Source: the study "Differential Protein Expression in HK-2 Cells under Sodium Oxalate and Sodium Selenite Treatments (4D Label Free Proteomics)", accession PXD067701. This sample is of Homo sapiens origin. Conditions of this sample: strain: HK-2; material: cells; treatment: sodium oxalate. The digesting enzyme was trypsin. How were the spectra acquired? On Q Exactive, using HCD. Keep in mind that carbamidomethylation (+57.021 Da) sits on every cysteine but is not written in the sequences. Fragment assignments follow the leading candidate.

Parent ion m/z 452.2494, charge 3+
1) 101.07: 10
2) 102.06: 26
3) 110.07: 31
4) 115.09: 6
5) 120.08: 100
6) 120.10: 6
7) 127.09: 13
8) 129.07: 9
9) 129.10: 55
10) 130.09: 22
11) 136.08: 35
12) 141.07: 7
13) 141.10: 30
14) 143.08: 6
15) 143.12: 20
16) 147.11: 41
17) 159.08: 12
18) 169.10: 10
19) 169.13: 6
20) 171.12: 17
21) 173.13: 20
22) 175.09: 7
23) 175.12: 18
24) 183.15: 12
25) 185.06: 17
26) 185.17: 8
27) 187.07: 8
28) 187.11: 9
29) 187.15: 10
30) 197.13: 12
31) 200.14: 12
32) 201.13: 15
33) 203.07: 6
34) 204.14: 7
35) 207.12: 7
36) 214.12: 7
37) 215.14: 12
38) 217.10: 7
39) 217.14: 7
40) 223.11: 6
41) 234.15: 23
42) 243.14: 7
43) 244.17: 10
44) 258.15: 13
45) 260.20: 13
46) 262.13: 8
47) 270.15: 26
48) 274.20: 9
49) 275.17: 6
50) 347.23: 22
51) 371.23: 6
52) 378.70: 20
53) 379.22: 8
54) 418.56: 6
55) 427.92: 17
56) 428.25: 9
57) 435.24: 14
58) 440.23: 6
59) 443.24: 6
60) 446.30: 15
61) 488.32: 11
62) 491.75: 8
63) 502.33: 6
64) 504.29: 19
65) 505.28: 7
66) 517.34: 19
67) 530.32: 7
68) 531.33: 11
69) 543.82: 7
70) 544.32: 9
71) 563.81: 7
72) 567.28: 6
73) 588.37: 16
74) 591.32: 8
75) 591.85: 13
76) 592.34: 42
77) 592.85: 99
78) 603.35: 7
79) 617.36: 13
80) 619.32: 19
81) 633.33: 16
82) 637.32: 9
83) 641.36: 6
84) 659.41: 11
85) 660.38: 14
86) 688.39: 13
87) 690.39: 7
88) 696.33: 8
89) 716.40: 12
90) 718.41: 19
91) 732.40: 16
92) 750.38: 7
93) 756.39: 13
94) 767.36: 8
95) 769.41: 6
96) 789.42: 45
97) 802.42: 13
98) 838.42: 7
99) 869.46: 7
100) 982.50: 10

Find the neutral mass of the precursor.
1353.726 Da, from (m/z − 1.00728) × 3.

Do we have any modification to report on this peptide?
Modifications to report: none.

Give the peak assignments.
102.06,imm E
110.07,imm H
129.10,a2
130.09,y1-NH3
147.11,y1
215.14,y4-NH3²⁺
234.15,y2
347.23,y3
446.30,y4
517.34,y5
567.28,b5
588.37,y6
619.32,y12-H2O²⁺
659.41,y7
696.33,b6
767.36,b7

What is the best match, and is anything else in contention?
VGHCLEAAAVLSK 99%

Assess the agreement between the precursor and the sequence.
m/z calculated: 452.2431. Resulting error: +13.9 ppm.

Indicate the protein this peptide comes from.
Pyruvate dehydrogenase E1 component subunit beta, mitochondrial (PDHB, P11177), residues 246 to 258.

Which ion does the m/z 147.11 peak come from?
m/z 147.11 is labelled y1, which refers to the last residue (K), charge 1+.

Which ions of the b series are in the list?
b5, b6 and b7.